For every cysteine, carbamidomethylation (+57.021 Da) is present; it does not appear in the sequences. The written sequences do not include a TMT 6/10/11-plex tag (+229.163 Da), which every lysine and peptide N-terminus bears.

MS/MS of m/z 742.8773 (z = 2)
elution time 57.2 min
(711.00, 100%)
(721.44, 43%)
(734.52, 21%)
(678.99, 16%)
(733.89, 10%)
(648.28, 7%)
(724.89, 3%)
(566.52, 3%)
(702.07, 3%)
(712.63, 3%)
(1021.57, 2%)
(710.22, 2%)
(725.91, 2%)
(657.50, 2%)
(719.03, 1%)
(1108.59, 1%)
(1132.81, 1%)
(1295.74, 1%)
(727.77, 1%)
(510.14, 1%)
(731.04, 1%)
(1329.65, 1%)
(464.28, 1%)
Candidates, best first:
#1 M[Oxidation]SPTGNEM[Oxidation]K (0.90)
PTMs: oxidation on M1 and oxidation on M8; Chemical formula: C55[13C]8H107N13[15N]2O21S2; Calculated mass: 1483.7416 Da; Error: -1.1 ppm; Share of listed intensity explained: 6%; Bond coverage: 1 of 8; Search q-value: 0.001; Source protein: Sciellin (SCEL, O95171); Position in protein: 9-17; Measured neutral mass: 1483.740 Da
Fragment matches:
ion	m/z
b2	464.28
parent-H2O 2+	733.89
y7	1021.57

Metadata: In terms of species, the sample is from Homo sapiens. Protein digestion was performed with trypsin. Mass spectrometer Orbitrap Fusion Lumos, fragmentation CID. The fragment scans are low resolution (about ±0.5 m/z).